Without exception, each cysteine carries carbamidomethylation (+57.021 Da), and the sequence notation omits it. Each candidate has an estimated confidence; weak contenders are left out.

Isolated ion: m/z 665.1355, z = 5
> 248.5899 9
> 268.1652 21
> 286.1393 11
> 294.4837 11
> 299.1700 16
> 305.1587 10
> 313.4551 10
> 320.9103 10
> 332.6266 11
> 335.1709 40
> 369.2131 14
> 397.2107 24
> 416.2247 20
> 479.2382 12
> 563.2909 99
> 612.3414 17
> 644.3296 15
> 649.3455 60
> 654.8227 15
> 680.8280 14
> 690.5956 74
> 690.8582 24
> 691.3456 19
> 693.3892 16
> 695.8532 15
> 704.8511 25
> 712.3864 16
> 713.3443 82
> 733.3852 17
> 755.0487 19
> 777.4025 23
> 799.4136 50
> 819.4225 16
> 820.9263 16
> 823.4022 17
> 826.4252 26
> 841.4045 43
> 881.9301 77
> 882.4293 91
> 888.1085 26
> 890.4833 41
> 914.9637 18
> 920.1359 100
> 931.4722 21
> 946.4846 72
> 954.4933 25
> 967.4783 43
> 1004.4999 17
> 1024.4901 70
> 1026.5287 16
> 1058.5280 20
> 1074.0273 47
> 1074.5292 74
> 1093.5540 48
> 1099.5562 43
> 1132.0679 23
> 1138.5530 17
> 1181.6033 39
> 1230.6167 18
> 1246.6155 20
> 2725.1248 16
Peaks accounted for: b25 3+ at 920.1359; b6 at 563.2909; y14 2+ isotope at 882.4293; y14 2+ at 881.9301; y18 2+ isotope at 1074.5292; y8 at 946.4846; y17 2+ at 1024.4901; y7 at 799.4136; y9 at 1093.5540; y18 2+ at 1074.0273; b23 3+ at 841.4045; y20 2+ at 1181.6033; internal PGIE at 397.2107; internal PGI at 268.1652; y15 2+ at 931.4722; y4 at 416.2247; y10 at 1230.6167; internal VDA at 286.1393
Candidate sequences:
1) SISGAFPGIESKVDAVFQQEHFFHVFSGPR at M+1, probability 90%
Calculated monoisotopic mass: 3319.6414 Da

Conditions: The sample under study is from Homo sapiens. Recorded for this sample: material: urine; method: MStern blot, Q Exactive, 75 min gradient, DDA. For digestion, trypsin was used. Fragmentation used: HCD.